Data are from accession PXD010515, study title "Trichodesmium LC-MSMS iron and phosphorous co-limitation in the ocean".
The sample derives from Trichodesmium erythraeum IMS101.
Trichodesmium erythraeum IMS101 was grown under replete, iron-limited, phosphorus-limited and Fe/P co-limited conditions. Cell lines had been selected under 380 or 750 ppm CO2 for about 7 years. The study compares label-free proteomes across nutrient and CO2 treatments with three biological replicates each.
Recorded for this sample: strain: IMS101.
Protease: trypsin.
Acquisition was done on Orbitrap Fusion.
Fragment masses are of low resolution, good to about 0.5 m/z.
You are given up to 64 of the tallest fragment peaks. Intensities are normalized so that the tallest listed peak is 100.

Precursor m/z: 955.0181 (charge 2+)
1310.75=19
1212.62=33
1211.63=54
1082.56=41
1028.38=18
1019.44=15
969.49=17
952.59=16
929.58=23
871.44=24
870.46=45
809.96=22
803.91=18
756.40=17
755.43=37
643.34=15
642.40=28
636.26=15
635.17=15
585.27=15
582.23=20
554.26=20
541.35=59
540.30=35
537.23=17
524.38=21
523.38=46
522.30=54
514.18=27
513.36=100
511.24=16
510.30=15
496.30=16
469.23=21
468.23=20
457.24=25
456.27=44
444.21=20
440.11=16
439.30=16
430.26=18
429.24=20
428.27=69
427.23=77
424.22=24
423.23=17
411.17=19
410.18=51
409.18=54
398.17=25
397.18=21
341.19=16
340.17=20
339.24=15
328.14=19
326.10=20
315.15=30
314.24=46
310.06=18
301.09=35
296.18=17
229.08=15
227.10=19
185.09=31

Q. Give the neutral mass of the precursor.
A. That works out to 1908.022 Da: (m/z − 1.00728) × 2.

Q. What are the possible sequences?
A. LAADGGNVELVDIEGPIVK
Conf.: 99%

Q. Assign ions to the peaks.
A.
mz,ion
185.09,b2
229.08,y2-NH3
439.30,y4-NH3
456.27,y4
496.30,y5-NH3
513.36,y5
514.18,y5 isotope
582.23,b7-NH3
642.40,y6
643.34,y6 isotope
755.43,y7
756.40,y7 isotope
870.46,y8
871.44,y8 isotope
969.49,y9
1082.56,y10
1211.63,y11
1212.62,y11 isotope
1310.75,y12

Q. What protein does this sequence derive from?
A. Nitrogen-fixing NifU-like (Tery_3402, Q10Z21), residues 23 to 41.